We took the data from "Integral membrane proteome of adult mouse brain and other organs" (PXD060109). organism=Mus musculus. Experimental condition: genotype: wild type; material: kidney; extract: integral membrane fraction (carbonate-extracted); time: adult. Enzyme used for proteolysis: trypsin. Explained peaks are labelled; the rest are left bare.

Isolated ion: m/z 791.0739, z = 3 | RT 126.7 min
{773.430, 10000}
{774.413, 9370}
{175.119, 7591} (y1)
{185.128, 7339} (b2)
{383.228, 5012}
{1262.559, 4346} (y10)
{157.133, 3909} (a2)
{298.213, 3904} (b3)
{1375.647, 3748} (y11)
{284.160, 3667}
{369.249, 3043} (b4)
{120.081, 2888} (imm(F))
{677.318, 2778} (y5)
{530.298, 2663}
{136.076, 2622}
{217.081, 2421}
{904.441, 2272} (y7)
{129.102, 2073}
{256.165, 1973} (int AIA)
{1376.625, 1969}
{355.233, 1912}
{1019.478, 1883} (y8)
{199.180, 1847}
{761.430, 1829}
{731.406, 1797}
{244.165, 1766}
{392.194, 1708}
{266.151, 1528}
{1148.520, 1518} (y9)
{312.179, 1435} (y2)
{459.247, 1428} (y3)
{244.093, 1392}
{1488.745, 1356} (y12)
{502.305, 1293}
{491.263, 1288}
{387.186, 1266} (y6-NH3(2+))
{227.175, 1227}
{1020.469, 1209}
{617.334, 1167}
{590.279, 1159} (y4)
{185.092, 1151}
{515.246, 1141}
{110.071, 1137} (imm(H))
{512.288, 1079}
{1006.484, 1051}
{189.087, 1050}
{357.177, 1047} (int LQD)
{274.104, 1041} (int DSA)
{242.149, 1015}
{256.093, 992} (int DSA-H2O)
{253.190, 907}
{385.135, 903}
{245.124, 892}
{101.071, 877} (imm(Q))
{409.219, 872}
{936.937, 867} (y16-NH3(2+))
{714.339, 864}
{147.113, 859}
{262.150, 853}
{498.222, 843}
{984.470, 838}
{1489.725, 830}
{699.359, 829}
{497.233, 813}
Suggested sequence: LAIALQDSAIINEDNLSMFHR
Confidence: 0.99
Modified residues: none
Bonds covered: 14 of 20
Protein: Protein EFR3 homolog A (Efr3a, Q8BG67)
Neutral mass: 2370.200 Da
Stretches of unproven order: L1-A2, L5-A9, N15-L16